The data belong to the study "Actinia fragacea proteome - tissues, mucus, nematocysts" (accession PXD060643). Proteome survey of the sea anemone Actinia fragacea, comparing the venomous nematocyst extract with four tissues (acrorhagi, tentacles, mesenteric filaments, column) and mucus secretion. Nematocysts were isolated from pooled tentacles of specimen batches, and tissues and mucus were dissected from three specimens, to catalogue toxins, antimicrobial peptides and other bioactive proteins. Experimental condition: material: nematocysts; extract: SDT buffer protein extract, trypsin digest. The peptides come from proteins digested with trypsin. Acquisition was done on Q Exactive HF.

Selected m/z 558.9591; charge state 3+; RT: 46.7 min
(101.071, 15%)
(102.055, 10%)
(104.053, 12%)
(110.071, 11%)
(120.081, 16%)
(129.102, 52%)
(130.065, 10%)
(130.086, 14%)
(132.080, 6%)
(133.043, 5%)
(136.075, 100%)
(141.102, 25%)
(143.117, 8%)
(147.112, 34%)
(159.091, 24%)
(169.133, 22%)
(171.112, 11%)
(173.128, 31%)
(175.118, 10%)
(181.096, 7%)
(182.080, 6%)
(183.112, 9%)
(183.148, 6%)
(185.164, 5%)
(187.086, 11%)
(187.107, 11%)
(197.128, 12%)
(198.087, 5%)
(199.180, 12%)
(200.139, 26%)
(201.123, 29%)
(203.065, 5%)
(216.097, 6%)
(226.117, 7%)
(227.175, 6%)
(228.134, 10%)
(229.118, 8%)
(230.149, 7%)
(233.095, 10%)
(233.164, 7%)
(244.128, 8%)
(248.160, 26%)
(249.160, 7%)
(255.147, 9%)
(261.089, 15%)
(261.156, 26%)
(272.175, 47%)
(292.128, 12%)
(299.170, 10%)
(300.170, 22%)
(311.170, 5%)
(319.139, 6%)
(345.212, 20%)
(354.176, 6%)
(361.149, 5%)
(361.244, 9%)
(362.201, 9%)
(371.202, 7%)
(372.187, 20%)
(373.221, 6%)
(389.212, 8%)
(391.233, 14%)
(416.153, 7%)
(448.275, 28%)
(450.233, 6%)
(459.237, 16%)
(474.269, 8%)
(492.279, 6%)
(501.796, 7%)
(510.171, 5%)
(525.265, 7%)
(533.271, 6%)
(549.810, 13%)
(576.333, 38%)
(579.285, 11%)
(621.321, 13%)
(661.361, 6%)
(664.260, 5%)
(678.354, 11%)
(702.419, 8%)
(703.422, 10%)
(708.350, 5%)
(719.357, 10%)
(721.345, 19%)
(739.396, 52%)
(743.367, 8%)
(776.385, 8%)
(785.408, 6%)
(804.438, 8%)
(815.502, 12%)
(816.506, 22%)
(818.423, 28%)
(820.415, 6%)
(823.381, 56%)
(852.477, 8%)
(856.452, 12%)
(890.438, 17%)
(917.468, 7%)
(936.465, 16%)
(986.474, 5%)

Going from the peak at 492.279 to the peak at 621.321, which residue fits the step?
The match is glutamate (E): gap 129.042, residue mass 129.043.

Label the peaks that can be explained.
147.112 is y1 +K | 248.160 is y2 +T | 361.244 is y3 +L | 448.275 is y4 +S | 576.333 is y5 +Q | 739.396 is y6 +Y | 852.477 is y7 +L | 391.233 is b3 +KYV | 492.279 is b4 +T | 621.321 is b5 +E | 708.350 is b6 +S | 823.381 is b7 +D | 936.465 is b8 +L | 129.102 is y1-H2O | 130.086 is y1-NH3 | 230.149 is y2-H2O | 373.221 is b3-H2O | 474.269 is b4-H2O | 101.071 is Q immonium | 102.055 is E immonium | 136.075 is Y immonium

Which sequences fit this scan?
KYVTESDLYQSLTK
Probability correct: 0.99

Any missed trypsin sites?
1 missed: after K1.

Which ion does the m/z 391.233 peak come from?
The peak at m/z 391.233 belongs to b3, i.e. the first 3 residues (KYV), charge 1+.

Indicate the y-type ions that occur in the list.
y1, y2, y3, y4, y5, y6 and y7.

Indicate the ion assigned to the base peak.
The m/z 136.075 peak is Y immonium, meaning the immonium ion of tyrosine.